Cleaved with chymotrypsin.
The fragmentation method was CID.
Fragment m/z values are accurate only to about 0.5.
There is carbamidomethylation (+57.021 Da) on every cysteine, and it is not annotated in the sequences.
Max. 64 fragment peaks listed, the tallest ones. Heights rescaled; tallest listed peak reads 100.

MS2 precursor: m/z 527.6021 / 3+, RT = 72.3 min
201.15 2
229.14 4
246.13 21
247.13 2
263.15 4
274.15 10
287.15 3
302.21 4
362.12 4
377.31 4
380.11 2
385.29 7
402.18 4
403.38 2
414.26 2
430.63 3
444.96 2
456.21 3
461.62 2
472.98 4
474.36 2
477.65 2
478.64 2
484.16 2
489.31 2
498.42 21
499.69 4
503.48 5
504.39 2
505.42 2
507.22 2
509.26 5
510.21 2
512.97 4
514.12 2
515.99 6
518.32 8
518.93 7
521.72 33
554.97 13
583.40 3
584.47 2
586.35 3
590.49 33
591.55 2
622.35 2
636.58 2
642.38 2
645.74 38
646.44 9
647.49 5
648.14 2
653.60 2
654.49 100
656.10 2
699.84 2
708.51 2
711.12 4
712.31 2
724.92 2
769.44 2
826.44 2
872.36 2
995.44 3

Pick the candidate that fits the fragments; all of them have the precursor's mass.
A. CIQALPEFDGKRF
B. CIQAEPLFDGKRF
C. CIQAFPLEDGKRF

(A)
Matching b and y ions: 15 for A, 12 for B and 10 for C.

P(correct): 0.99
Peak labels: {"995.44": "y8", "498.42": "y8²⁺", "554.97": "y9²⁺", "590.49": "y10²⁺", "654.49": "y11²⁺", "711.12": "y12²⁺", "274.15": "b2", "402.18": "b3", "586.35": "b5", "708.51": "b12²⁺", "456.21": "b4-NH3", "246.13": "a2", "645.74": "y11-H2O²⁺ or y11-NH3²⁺", "521.72": "parent-H2O³⁺"}